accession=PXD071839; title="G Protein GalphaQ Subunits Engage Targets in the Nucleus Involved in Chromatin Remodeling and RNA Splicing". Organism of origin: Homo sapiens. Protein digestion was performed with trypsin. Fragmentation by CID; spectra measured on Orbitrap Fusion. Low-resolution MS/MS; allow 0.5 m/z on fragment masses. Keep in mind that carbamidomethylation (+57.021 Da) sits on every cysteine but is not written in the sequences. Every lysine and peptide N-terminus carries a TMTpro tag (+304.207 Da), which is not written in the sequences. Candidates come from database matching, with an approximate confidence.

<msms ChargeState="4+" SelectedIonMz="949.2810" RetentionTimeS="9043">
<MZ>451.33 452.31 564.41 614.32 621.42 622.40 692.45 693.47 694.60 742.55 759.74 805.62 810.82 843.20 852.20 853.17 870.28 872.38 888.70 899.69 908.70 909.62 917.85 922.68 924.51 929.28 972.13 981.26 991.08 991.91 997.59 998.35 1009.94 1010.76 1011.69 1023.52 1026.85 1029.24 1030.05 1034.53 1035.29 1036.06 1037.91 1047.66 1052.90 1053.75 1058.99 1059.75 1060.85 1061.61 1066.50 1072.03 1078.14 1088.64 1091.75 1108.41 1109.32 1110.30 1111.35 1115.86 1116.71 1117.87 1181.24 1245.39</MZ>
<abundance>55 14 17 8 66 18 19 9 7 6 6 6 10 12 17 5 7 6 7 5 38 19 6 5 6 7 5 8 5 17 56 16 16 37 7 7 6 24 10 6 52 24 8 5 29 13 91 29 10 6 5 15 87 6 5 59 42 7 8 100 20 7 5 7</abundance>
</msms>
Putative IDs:
1) LTAQVASLTSELTTLNATIQQQDQELAGLK (confidence 0.90)
Molecular formula: C152[13C]14H283N39[15N]4O56; Calculated monoisotopic mass: 3793.0970 Da; Matched intensity: 28%; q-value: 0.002; From protein: Nuclear mitotic apparatus protein 1 (NUMA1, Q14980); Residues: 496-525; Taxon: Homo sapiens; Neutral mass: 3793.095 Da
What each peak is:
- y3, 621.42
- b19-H2O++, 1108.41
- y1, 451.33
- b15-H2O++, 908.70
- y4, 692.45
- y3 M+1, 622.40
- y2, 564.41
- b17++, 1009.94
- y1 M+1, 452.31
- y4 M+1, 693.47
- y15++, 981.26
- b21++, 1245.39
- y5, 805.62
- b8, 1088.64
- b20++, 1181.24